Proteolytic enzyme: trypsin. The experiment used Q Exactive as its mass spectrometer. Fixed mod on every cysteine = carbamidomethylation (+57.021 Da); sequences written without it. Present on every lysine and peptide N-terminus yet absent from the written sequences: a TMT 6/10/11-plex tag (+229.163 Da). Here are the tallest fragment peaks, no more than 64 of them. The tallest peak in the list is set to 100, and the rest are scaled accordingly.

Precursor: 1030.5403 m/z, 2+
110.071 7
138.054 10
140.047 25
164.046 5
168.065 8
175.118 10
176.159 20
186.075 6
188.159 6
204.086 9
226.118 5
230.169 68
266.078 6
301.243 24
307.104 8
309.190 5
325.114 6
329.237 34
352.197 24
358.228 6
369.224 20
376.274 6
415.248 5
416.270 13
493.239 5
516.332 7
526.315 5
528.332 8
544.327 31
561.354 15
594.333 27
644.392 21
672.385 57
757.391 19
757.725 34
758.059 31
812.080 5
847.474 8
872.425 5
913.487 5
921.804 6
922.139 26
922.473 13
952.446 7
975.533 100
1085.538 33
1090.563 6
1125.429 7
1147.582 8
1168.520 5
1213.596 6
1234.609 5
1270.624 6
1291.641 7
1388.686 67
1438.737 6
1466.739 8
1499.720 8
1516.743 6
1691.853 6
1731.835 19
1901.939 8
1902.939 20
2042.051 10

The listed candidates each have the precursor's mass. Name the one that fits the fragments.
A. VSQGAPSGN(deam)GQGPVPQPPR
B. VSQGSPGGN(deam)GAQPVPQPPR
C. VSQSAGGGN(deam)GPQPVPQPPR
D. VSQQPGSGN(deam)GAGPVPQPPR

D, namely VSQQPGSGN(deam)GAGPVPQPPR.

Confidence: 99%
Labelled peaks: 175.118: y1, 369.224: y3, 594.333: y5, 847.474: y8, 975.533: y10, 1090.563: y11, 1147.582: y12, 1234.609: y13, 1291.641: y14, 1388.686: y15, 1516.743: y16, 1731.835: y18, 329.237: b1, 416.270: b2, 544.327: b3, 672.385: b4, 913.487: b7, 1085.538: b9, 1213.596: b11, 1270.624: b12, 1466.739: b14, 1691.853: b16, 352.197: y3-NH3, 1499.720: y16-NH3, 526.315: b3-H2O, 301.243: a1, 516.332: a3, 644.392: a4, 1438.737: a14, 226.118: QP internal, 230.169: intact tag